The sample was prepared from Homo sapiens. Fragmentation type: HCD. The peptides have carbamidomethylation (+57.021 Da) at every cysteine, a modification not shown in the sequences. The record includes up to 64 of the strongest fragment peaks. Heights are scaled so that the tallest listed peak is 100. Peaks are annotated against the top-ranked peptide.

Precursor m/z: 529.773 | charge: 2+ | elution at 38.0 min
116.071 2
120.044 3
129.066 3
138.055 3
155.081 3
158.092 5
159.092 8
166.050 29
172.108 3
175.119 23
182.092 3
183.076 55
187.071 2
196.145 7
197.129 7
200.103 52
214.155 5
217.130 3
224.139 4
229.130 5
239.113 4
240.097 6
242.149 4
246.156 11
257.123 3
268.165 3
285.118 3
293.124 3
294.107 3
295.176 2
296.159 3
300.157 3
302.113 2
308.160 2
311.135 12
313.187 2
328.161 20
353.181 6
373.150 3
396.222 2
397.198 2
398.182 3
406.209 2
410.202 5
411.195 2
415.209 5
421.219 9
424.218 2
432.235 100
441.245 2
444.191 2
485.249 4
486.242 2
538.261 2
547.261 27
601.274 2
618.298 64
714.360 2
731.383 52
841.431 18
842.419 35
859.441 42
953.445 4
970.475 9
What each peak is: {"158.092": "y1-NH3", "159.092": "imm W", "172.108": "a2", "175.119": "y1", "182.092": "b2-H2O", "183.076": "b2-NH3", "187.071": "internal-AD", "200.103": "b2", "214.155": "internal-QL-CO", "229.130": "y2-NH3", "242.149": "internal-QL", "246.156": "y2", "257.123": "internal-QQ", "300.157": "internal-LAD", "302.113": "internal-DW", "311.135": "b3-NH3", "313.187": "internal-QLA", "328.161": "b3", "373.150": "internal-ADW", "415.209": "y3-NH3", "421.219": "y7-H2O^2+", "424.218": "b4-NH3", "432.235": "y3", "441.245": "b4", "444.191": "internal-ADWA", "485.249": "y8-H2O^2+", "547.261": "y4", "601.274": "y5-NH3", "618.298": "y5", "714.360": "y6-NH3", "731.383": "y6", "841.431": "y7-H2O", "842.419": "y7-NH3", "859.441": "y7", "970.475": "y8-NH3"}
Candidates, best first:
- AQQLADWAR (prob. 99%)
Modifications: none; Theoretical neutral mass: 1057.5305 Da; Bond coverage: 7 of 8; Protein: Protein kinase C and casein kinase substrate in neurons protein 3 (PACSIN3, Q9UKS6); Position in protein: 54-62; Organism: Homo sapiens; Neutral mass: 1057.531 Da; Order not fixed by the main ion series: A1-Q2